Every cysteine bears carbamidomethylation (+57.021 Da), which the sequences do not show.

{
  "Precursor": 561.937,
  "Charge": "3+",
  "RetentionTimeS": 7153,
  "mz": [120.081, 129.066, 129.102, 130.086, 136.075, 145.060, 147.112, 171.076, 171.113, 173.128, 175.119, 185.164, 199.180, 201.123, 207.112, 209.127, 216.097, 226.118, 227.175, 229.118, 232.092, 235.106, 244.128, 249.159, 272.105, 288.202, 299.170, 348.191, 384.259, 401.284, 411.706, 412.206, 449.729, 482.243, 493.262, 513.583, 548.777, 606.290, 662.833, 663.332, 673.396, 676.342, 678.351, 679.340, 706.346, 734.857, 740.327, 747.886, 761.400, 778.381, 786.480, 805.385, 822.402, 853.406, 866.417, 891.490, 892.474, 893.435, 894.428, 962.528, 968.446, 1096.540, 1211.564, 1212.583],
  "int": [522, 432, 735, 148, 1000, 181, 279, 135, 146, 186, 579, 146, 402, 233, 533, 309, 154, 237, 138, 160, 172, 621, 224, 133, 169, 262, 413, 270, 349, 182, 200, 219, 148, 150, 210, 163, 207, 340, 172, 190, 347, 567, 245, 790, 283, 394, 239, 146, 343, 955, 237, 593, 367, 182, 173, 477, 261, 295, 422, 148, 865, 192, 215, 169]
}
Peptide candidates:
1. GASGSLDKYEDCLIR: 99%
Chemical formula: C70H114N20O26S
Monoisotopic mass: 1682.7934 Da
Share of listed intensity explained: 40%
Cleavages seen: 12 of 14
Protein match: Symplekin (SYMPK, Q92797)
Organism: Homo sapiens
Annotation: y1 = 175.119 | y2 = 288.202 | y3 = 401.284 | y5 = 676.342 | y6 = 805.385 | y7 = 968.446 | y8 = 1096.540 | y8++ = 548.777 | y9 = 1211.564 | y9++ = 606.290 | y10++ = 662.833 | y11++ = 706.346 | y12++ = 734.857 | y13++ = 778.381 | b2 = 129.066 | b3 = 216.097 | y3-NH3 = 384.259 | internal SGS = 232.092 | imm. Y = 136.075 | y10++ isotope = 663.332

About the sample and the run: The sample was sourced from Homo sapiens. Fragmentation was done with HCD.